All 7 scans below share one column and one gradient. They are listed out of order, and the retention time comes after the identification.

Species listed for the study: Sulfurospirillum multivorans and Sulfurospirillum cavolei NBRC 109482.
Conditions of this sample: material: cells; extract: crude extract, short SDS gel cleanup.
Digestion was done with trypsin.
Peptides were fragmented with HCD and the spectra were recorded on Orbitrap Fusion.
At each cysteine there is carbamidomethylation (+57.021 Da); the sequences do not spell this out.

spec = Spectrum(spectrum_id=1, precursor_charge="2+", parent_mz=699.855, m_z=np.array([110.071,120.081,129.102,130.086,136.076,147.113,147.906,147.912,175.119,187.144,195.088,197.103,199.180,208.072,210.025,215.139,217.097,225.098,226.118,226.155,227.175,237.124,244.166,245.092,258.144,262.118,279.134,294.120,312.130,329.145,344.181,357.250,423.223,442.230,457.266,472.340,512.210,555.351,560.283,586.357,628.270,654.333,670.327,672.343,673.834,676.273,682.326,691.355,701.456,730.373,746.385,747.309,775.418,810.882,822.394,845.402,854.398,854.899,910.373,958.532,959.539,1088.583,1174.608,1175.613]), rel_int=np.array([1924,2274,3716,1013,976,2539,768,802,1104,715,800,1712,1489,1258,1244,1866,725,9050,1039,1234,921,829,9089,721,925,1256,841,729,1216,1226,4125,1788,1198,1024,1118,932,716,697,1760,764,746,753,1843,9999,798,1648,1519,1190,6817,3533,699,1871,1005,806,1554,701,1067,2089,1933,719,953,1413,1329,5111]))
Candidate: SHSEAITIHFEK (0.99)
Peak identities: imm H = 110.071, imm F = 120.081, y1-H2O = 129.102, y1-NH3 = 130.086, y1 = 147.113, a2 = 197.103, b2 = 225.098, y2-H2O = 258.144, b3-H2O = 294.120, b3 = 312.130, y3 = 423.223, b5 = 512.210, y4 = 560.283, y8 = 958.532, y10 = 1174.608
tR = 31.1 min

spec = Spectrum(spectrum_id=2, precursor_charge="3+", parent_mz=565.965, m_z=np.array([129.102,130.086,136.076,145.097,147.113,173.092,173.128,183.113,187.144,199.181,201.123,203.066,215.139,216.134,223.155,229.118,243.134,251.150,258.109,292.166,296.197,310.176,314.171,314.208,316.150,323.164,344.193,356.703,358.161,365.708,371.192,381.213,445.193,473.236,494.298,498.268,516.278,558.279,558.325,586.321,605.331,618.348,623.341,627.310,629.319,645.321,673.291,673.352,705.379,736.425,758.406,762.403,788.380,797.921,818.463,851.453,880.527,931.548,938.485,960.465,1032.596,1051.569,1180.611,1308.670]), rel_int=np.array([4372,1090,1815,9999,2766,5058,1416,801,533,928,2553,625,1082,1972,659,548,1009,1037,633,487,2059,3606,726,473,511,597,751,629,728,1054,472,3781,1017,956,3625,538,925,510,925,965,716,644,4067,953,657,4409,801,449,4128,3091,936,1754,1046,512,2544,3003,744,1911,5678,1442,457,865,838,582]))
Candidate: TASKQELSDLEIAYK (0.99)
Peak identities: y1-H2O = 129.102, y1-NH3 = 130.086, imm Y = 136.076, a2 = 145.097, y1 = 147.113, b2 = 173.092, int(SD) = 203.066, int(EL-CO) = 215.139, int(SK) = 216.134, int(DL) = 229.118, int(EL) = 243.134, int(QE) = 258.109, y2-H2O = 292.166, y2 = 310.176, int(EIA) = 314.171, int(LSD) = 316.150, b6++ = 323.164, int(SKQ) = 344.193, int(DLE) = 358.161, b4-NH3 = 371.192, y3 = 381.213, int(ELSD) = 445.193, int(SKQE) = 473.236, y4 = 494.298, b5-H2O = 498.268, b5 = 516.278, y5-H2O = 605.331, y5 = 623.341, b6-H2O = 627.310, b6 = 645.321, y6 = 736.425, b7 = 758.406, y13++ = 762.403, y14++ = 797.921, y7 = 851.453, y8 = 938.485, b9 = 960.465, y9 = 1051.569, y10 = 1180.611, y11 = 1308.670
Likely interfering peptide: VTLISSAEIAK/2 at m/z 566.33, with b2 = 201.123, b3 = 314.208, y6 = 618.348, y7 = 705.379, y8 = 818.463, y9 = 931.548, y10 = 1032.596
tR = 42.9 min

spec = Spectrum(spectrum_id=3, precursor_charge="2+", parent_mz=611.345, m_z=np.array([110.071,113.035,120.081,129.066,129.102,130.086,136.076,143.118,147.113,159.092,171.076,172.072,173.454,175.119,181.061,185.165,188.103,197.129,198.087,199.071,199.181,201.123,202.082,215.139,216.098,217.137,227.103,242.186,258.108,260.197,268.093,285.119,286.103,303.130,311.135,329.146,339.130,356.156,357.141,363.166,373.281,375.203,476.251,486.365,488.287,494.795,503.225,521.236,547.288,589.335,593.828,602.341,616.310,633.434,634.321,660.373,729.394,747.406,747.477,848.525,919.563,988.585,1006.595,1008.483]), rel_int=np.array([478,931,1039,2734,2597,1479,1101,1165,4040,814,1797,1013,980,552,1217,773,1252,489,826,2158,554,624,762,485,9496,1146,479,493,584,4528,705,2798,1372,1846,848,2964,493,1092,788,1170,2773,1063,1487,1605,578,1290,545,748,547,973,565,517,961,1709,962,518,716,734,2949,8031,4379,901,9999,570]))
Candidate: TNSATNFLILK (0.99)
Peak identities: imm F = 120.081, y1-H2O = 129.102, y1-NH3 = 130.086, y1 = 147.113, a2 = 188.103, b2-H2O = 198.087, b2-NH3 = 199.071, int(NS) = 202.082, b2 = 216.098, y2-H2O = 242.186, y2 = 260.197, b3-H2O = 285.119, b3-NH3 = 286.103, b3 = 303.130, b4-H2O = 356.156, b4-NH3 = 357.141, int(TNF) = 363.166, y3 = 373.281, int(NFL) = 375.203, int(TNFL) = 476.251, y4 = 486.365, int(NFLI) = 488.287, y9-H2O++ = 494.795, precursor-H2O++ = 602.341, y5 = 633.434, y6 = 747.477, y7 = 848.525, y8 = 919.563, y9-H2O = 988.585, y9 = 1006.595
tR = 53.1 min

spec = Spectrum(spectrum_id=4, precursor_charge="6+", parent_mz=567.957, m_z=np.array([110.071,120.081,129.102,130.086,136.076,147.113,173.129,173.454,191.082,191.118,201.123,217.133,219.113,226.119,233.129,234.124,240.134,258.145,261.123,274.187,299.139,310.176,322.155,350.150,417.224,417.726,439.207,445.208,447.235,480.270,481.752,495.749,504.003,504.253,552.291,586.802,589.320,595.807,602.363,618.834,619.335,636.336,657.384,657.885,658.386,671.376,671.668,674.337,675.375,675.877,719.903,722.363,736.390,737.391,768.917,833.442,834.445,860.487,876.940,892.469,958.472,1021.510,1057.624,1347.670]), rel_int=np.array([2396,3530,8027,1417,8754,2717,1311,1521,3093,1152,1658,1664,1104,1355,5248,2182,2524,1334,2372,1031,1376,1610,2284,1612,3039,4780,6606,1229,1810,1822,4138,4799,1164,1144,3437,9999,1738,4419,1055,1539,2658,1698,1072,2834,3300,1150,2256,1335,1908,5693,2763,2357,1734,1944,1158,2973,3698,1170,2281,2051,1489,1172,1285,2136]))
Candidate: FAQAHGAHGILSVTPYYNKPTQEGLFQHYK (0.99)
Peak identities: imm H = 110.071, imm F = 120.081, y1-H2O = 129.102, y1-NH3 = 130.086, imm Y = 136.076, y1 = 147.113, int(LS-CO) = 173.129, a2 = 191.118, int(LS) = 201.123, b2 = 219.113, int(PY-CO) = 233.129, int(PY) = 261.123, y2 = 310.176, b9++ = 439.207, y3 = 447.235, b10++ = 495.749, b11++ = 552.291, b12-H2O++ = 586.802, b12++ = 595.807, b13-H2O++ = 636.336, y16+++ = 671.668, y11++ = 674.337, y5 = 722.363, y14++ = 876.940, y7 = 892.469, y15++ = 958.472, y8 = 1021.510, y11 = 1347.670
tR = 65.3 min

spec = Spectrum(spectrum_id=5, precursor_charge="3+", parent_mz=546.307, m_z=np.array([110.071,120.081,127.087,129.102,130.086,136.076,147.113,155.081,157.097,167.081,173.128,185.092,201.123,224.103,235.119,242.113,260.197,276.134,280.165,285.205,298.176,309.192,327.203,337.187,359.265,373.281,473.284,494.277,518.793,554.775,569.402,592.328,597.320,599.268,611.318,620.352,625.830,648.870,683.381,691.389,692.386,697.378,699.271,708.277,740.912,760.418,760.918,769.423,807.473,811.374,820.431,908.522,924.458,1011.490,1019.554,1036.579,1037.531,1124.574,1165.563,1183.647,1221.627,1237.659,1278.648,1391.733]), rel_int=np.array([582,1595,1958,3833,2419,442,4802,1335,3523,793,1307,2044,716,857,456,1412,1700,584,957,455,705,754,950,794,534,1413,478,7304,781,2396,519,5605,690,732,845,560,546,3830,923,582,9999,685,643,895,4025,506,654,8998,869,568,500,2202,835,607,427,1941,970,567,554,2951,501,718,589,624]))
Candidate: VGPSIFQTYRDLLK (0.99)
Peak identities: imm F = 120.081, int(GP-CO) = 127.087, a2 = 129.102, y1-NH3 = 130.086, imm Y = 136.076, y1 = 147.113, int(GP) = 155.081, b2 = 157.097, int(PS-H2O) = 167.081, int(SI-CO) = 173.128, int(PS) = 185.092, int(SI) = 201.123, int(GPS-H2O) = 224.103, int(GPS) = 242.113, y2 = 260.197, int(FQ) = 276.134, int(PSI-H2O) = 280.165, int(PSI) = 298.176, y3 = 373.281, y12+++ = 494.277, y8++ = 518.793, y9++ = 592.328, y10++ = 648.870, y11-H2O++ = 683.381, y11++ = 692.386, y12++ = 740.912, y13-H2O++ = 760.418, y13-H2O++ iso1 = 760.918, y13++ = 769.423, y6 = 807.473, y7 = 908.522, y8-NH3 = 1019.554, y8 = 1036.579, y9 = 1183.647
tR = 68.8 min

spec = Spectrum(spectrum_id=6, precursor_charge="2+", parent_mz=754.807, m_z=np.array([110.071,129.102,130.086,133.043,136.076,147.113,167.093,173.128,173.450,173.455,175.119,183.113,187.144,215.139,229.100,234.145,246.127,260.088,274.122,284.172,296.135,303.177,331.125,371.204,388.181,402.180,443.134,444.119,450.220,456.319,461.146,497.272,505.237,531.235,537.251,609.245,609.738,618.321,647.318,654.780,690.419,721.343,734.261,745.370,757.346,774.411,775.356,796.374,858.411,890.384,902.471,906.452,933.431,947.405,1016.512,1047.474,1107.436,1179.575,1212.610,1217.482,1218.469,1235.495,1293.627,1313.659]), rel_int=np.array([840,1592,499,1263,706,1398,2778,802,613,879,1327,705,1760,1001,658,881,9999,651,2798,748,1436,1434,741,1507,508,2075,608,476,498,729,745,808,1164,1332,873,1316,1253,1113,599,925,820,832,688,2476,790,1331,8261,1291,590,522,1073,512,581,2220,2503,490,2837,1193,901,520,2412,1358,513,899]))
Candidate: CIQCGDPFCHSK (0.99)
Peak identities: imm H = 110.071, y1-H2O = 129.102, y1-NH3 = 130.086, a1 = 133.043, y1 = 147.113, y2 = 234.145, a2 = 246.127, b2 = 274.122, y3 = 371.204, y6++ = 388.181, b3 = 402.180, int(QCGD) = 461.146, y4 = 531.235, y10-H2O++ = 609.245, y10-NH3++ = 609.738, b6 = 734.261, y6-H2O = 757.346, y6 = 775.356, y7 = 890.384, y8 = 947.405, y9 = 1107.436, y10-H2O = 1217.482, y10-NH3 = 1218.469, y10 = 1235.495
tR = 29.8 min

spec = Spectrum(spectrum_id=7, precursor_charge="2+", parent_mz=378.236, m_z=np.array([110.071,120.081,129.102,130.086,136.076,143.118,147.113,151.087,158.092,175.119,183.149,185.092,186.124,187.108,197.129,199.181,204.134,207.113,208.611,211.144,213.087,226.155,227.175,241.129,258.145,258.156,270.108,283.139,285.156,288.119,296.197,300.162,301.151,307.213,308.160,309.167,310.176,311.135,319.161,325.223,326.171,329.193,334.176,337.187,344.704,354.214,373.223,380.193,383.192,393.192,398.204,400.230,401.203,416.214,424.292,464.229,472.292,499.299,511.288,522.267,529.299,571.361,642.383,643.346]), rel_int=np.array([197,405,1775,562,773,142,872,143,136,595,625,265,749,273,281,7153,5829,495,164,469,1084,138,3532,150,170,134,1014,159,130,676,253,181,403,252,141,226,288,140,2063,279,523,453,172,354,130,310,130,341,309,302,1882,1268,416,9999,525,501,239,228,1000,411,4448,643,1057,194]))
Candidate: ILLPDGK (0.99)
Peak identities: y1-H2O = 129.102, y1-NH3 = 130.086, y1 = 147.113, int(LP-CO) = 183.149, int(PD-CO) = 185.092, y2-H2O = 186.124, y2-NH3 = 187.108, a2 = 199.181, y2 = 204.134, y4++ = 208.611, int(LP) = 211.144, int(PD) = 213.087, b2 = 227.175, int(PDG) = 270.108, y3-H2O = 301.151, y3 = 319.161, int(LPD) = 326.171, int(LPDG) = 383.192, y4-H2O = 398.204, y4 = 416.214, y5-H2O = 511.288, y5 = 529.299, y6 = 642.383
tR = 33.0 min